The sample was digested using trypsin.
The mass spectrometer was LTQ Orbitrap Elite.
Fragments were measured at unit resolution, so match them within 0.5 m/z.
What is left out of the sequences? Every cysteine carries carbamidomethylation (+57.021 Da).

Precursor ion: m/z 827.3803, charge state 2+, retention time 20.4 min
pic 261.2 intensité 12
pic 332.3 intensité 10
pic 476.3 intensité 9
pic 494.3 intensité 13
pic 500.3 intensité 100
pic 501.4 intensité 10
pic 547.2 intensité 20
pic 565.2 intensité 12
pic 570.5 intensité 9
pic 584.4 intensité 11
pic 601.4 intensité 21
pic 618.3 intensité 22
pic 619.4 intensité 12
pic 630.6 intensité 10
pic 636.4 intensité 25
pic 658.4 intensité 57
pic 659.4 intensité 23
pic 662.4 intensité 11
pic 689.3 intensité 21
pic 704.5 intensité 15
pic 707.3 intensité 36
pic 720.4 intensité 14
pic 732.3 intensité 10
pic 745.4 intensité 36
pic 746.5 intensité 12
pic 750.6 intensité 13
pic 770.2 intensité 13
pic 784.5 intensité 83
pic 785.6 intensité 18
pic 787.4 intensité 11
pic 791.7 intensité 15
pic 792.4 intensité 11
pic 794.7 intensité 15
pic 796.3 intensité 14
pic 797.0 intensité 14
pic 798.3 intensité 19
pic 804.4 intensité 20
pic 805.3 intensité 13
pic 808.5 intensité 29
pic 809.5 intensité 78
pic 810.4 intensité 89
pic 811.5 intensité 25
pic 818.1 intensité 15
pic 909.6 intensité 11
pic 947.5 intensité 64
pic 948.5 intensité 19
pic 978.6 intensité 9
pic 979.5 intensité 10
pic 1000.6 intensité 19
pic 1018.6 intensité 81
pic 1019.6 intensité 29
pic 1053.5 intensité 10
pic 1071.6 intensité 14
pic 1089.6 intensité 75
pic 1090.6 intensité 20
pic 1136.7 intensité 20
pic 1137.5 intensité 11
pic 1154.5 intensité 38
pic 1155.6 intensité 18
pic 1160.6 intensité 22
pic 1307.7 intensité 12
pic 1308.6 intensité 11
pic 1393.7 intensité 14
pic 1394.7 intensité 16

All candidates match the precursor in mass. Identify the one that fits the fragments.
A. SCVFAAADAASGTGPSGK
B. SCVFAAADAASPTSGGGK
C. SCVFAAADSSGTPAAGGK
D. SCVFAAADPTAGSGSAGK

The answer is C, SCVFAAADSSGTPAAGGK. Matched b and y ions stand at 9 for A, 11 for B, 19 for C and 9 for D.

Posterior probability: 99%
Identified fragments:
y3+ 261.2
y4+ 332.3
y6+ 500.3
y7+ 601.4
y8+ 658.4
y9+ 745.4
y11+ 947.5
y12+ 1018.6
y13+ 1089.6
y14+ 1160.6
y15+ 1307.7
b4+ 494.3
b5+ 565.2
b6+ 636.4
b7+ 707.3
b11+ 1053.5
b12+ 1154.5
b15+ 1393.7
y7-NH3+ 584.4
y12-H2O+ 1000.6
y13-H2O+ 1071.6
b4-H2O+ 476.3
b5-H2O+ 547.2
b6-H2O+ 618.3
b7-H2O+ 689.3
b8-H2O+ 804.4
y6+ isotope 501.4
b6-H2O+ isotope 619.4
y8+ isotope 659.4
y9+ isotope 746.5
b8-H2O+ isotope 805.3
y11+ isotope 948.5
y12+ isotope 1019.6
y13+ isotope 1090.6
b12+ isotope 1155.6
y15+ isotope 1308.6
b15+ isotope 1394.7